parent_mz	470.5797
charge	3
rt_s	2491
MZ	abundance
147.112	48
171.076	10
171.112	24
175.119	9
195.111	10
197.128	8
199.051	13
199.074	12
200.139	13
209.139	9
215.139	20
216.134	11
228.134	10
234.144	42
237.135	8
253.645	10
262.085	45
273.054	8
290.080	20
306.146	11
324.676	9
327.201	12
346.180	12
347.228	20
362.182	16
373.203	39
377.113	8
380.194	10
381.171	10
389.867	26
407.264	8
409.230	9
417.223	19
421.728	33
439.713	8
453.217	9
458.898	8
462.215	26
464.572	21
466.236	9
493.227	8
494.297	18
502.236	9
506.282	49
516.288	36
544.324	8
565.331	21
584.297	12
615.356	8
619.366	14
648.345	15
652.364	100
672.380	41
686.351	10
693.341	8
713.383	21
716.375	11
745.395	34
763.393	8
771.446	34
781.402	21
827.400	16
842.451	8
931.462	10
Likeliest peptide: ELHVSQGDHFIK (very likely)
Molecular formula: C63H96N18O19 | Monoisotopic mass: 1408.7099 Da | Precursor error: +5.2 ppm | Explained intensity: 20% | Measured neutral mass: 1408.717 Da | Peptide ends: one end was not made by the enzyme | Order not shown by the fragments: E1-L2, S5-Q6, G7-D8, F10-I11
Marked peaks:
ion	m/z
y1	147.11
y10 3+	389.87
precursor-H2O 3+	464.57
a2	215.14
b3-H2O	362.18
y7-NH3	827.40
y10 2+	584.30
y6	716.38
b3	380.19
y8	931.46
y8 2+	466.24
b9 2+	502.24
b9-H2O 2+	493.23
y4	544.32
y3	407.26

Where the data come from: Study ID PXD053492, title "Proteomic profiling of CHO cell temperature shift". Sample origin: Cricetulus griseus. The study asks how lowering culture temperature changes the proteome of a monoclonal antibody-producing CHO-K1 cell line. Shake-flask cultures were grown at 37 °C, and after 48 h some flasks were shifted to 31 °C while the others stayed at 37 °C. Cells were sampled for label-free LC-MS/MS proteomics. Conditions of this sample: strain: CHO-K1 (monoclonal antibody producing); material: cells; medium: SFM-II; treatment: temperature shift to 31 °C. Protease used: trypsin. MS2 spectra: HCD, acquired on Orbitrap Eclipse.